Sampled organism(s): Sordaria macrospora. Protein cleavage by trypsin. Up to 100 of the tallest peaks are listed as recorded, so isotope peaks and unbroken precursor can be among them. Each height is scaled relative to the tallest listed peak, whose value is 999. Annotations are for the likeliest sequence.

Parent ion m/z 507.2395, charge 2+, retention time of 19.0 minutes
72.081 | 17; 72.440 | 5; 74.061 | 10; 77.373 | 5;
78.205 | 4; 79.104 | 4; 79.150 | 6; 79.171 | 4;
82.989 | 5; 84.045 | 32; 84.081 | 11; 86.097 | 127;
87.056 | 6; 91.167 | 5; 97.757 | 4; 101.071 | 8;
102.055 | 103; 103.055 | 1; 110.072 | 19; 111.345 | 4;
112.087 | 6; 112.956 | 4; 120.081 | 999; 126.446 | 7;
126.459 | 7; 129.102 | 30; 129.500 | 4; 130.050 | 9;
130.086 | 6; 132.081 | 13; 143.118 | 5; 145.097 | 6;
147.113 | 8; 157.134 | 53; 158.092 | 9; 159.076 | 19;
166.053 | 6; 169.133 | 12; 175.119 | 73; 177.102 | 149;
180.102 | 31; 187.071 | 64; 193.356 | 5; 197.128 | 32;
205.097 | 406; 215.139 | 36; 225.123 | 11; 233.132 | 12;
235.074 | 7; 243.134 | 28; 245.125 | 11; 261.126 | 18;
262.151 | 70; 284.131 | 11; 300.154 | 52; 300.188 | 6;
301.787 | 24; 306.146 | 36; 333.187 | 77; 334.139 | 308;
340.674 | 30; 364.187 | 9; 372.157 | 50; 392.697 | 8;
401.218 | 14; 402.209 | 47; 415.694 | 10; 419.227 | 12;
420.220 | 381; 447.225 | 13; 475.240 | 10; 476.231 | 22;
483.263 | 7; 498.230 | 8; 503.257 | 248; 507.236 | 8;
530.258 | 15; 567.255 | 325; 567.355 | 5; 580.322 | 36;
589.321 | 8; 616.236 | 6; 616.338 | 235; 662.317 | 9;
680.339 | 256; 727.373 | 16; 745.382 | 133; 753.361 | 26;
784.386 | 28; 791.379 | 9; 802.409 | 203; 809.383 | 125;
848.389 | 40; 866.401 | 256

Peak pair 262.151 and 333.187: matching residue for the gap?
Subtraction gives 71.036, which matches the residue mass of alanine (A) (71.037).

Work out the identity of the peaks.
84.045 = E-H2O immonium; 86.097 = L/I immonium; 102.055 = E immonium; 112.087 = R-NH3 immonium; 120.081 = F immonium; 158.092 = y1-NH3; 159.076 = internal SA; 175.119 = y1; 177.102 = a2; 187.071 = internal GE; 205.097 = b2; 215.139 = internal EL-CO; 225.123 = internal EL-H2O; 233.132 = internal LM(ox)-CO; 235.074 = internal M(ox)S; 243.134 = internal EL; 245.125 = y2-NH3; 261.126 = internal LM(ox); 262.151 = y2; 284.131 = y5++; 300.154 = internal GEL; 306.146 = a3; 333.187 = y3; 334.139 = b3; 340.674 = y6++; 402.209 = y4-H2O; 419.227 = a4; 420.220 = y4; 447.225 = b4; 475.240 = parent-CH4SO++; 498.230 = parent-H2O++; 503.257 = y5-CH4SO; 507.236 = parent++; 530.258 = b5-CH4SO; 567.255 = y5; 616.338 = y6-CH4SO; 680.339 = y6; 745.382 = y7-CH4SO; 791.379 = y7-H2O; 802.409 = y8-CH4SO; 809.383 = y7; 848.389 = y8-H2O; 866.401 = y8

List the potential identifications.
FGELM(ox)SASR (prob. 0.99)

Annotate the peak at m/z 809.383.
The annotation at m/z 809.383 is y7, which stands for the last 7 residues (ELMSASR), charge 1+.

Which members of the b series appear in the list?
b2, b3 and b4.

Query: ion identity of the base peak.
The peak at m/z 120.081 is assigned to F immonium, which represents the immonium ion of phenylalanine.

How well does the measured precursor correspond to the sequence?
Taking 507.2397 as the calculated m/z, the error equals -0.3 ppm.